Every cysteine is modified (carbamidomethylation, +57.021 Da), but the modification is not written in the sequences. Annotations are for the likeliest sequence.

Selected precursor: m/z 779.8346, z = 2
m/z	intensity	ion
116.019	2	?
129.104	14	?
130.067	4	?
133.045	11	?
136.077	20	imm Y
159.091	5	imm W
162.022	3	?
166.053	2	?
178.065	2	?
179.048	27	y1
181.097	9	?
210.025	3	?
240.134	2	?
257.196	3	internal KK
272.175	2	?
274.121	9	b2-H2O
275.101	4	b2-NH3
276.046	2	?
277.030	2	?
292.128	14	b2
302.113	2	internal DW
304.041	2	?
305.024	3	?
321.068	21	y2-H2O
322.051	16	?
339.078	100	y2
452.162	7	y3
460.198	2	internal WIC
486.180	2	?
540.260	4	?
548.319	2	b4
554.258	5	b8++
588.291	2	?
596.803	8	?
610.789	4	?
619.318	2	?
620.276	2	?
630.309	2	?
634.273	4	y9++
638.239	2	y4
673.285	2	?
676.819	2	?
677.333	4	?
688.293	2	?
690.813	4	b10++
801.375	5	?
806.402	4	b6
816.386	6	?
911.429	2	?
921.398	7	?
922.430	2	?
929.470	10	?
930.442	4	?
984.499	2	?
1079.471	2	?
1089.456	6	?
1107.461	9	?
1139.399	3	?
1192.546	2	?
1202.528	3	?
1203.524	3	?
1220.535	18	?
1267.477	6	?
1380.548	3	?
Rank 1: YQKKEEDWICC, confident, 99%
Modifications: only the fixed ones
Mass error: -2.9 ppm
Explained intensity: 54%
Cleavages seen: 7 of 10
Protein: Myelin-associated oligodendrocyte basic protein (MOBP, Q13875)
Specificity: one end was not made by the enzyme
Order not fixed by the main ion series: Y1-Q2

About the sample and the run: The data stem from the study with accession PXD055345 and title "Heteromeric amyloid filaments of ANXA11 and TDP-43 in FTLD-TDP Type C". In terms of species, the sample is from Homo sapiens. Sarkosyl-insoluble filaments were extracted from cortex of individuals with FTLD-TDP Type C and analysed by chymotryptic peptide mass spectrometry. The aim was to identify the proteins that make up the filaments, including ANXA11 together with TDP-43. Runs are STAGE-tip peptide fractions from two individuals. Recorded for this sample: material: prefrontal cortex, sarkosyl-insoluble filament extract; clinical group: FTLD-TDP type C; extract: sarkosyl-insoluble, chymotrypsin digest; fraction: 1. Protein digestion was performed with chymotrypsin. These are HCD spectra acquired on Q Exactive Plus.